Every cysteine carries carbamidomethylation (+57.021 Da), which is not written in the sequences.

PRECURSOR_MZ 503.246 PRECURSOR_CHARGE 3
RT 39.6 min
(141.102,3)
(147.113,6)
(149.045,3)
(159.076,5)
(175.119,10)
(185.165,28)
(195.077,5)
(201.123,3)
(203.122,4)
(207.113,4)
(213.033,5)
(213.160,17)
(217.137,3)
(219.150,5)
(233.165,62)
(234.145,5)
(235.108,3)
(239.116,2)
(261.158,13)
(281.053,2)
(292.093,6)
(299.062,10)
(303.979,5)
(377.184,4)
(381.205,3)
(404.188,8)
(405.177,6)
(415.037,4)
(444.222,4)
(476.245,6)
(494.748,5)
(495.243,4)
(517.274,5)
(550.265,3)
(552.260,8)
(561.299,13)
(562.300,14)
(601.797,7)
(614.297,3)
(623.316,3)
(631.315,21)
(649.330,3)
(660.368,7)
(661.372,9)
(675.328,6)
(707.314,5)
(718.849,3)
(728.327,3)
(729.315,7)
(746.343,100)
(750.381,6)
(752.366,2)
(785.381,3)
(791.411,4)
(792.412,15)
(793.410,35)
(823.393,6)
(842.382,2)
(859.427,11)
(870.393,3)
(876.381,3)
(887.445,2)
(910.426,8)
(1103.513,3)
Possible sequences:
#1 ASFVDTHTVCGVSK	0.99
Molecular formula: C64H102N18O22S | Calculated monoisotopic mass: 1506.7137 Da | Intensity explained: 12% | Backbone bonds with an ion: 11 of 13 | Taxon: Bos taurus | Neutral mass: 1506.716 Da | Residues the ladder does not order: C10-V12
Explained peaks: 147.113 = y1 | 234.145 = y2 | 550.265 = y5 | 649.330 = y6 | 750.381 = y7 | 887.445 = y8 | 444.222 = y8++ | 494.748 = y9++ | 1103.513 = y10 | 552.260 = y10++ | 601.797 = y11++ | 675.328 = y12++ | 718.849 = y13++ | 159.076 = b2
Likely co-fragmented peptide: FIDNLNDR [z=2] - 175.119 = y1 | 261.158 = b2 | 404.188 = y3 | 517.274 = y4 | 631.315 = y5 | 746.343 = y6 | 859.427 = y7

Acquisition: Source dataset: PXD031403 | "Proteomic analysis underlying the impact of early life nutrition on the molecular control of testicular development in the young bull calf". The origin of the sample is Bos taurus. Experimental condition: material: testes parenchyma. Peptides were produced with trypsin as the protease. These are HCD spectra acquired on Q Exactive.